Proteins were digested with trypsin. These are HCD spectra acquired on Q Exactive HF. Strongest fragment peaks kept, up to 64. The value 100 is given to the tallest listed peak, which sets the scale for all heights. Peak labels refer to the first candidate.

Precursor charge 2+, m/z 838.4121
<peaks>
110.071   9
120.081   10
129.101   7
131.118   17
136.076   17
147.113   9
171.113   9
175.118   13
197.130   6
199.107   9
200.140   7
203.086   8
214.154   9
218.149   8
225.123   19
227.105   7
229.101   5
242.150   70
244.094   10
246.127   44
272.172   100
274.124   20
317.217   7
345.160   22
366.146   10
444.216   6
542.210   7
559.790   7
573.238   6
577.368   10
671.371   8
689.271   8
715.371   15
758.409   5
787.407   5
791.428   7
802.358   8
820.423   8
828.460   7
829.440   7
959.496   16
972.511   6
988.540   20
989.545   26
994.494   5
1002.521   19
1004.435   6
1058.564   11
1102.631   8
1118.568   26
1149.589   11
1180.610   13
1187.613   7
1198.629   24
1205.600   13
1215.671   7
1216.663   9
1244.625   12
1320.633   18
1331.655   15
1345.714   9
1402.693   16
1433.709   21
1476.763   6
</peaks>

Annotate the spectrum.
272.172: y2
242.150: int(ALG)
246.127: a2
345.160: b3
274.124: b2
1402.693: y14
959.496: y9
1331.655: y13
715.371: y7
175.118: y1
1244.625: y12
1058.564: y10
828.460: y8
1187.613: y11
444.216: y4
758.409: y15(2+)

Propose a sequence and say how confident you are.
C[Carbamidomethyl]LASGEVMISALGDPR [0.99]